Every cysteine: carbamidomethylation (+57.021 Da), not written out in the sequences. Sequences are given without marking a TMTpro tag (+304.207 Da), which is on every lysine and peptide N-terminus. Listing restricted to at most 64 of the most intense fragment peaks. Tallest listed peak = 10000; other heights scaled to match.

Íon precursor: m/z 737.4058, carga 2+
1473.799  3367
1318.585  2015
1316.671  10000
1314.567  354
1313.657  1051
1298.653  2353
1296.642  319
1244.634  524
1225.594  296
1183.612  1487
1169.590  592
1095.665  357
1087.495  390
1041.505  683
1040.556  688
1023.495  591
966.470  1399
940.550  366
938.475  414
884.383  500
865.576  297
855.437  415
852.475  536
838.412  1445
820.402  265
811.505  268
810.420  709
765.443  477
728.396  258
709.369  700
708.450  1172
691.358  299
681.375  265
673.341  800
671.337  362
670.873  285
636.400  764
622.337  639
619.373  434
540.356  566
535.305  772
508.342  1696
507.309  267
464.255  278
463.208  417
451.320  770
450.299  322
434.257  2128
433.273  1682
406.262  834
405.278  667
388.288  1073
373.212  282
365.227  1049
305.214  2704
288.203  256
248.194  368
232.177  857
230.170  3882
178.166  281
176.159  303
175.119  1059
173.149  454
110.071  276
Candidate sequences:
* ETSSEQGK	99%
Theoretical neutral mass: 1472.7968 Da
Mass error: +0.2 ppm
Matched intensity: 37%
Cleavages seen: 7 of 7
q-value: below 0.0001
Source protein: CDKN1A interacting zinc finger protein 1 (Ciz1, Q8VEH2)
Residues: 718-725
Precursor neutral mass: 1472.797 Da
Order taken from the database: none
Interpreted peaks:
| m/z | ion |
|---|---|
| 451.320 | y1 +K |
| 508.342 | y2 +G |
| 636.400 | y3 +Q |
| 765.443 | y4 +E |
| 852.475 | y5 +S |
| 1040.556 | y7 +TS |
| 434.257 | b1 +E |
| 535.305 | b2 +T |
| 622.337 | b3 +S |
| 709.369 | b4 +S |
| 838.412 | b5 +E |
| 966.470 | b6 +Q |
| 1023.495 | b7 +G |
| 619.373 | y3-NH3 |
| 691.358 | b4-H2O |
| 820.402 | b5-H2O |
| 406.262 | a1 |
| 507.309 | a2 |
| 681.375 | a4 |
| 810.420 | a5 |
| 938.475 | a6 |
| 728.396 | prec-H2O++ |
| 1473.799 | prec |
| 305.214 | cleaved tag |

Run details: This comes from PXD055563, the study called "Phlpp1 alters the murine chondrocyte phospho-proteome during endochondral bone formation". The sample analysed here came from Mus musculus. Sample conditions: material: chondrocytes; extract: total protein (unenriched); fraction: 06. Enzyme used for proteolysis: trypsin. These spectra were measured on Orbitrap Fusion Lumos.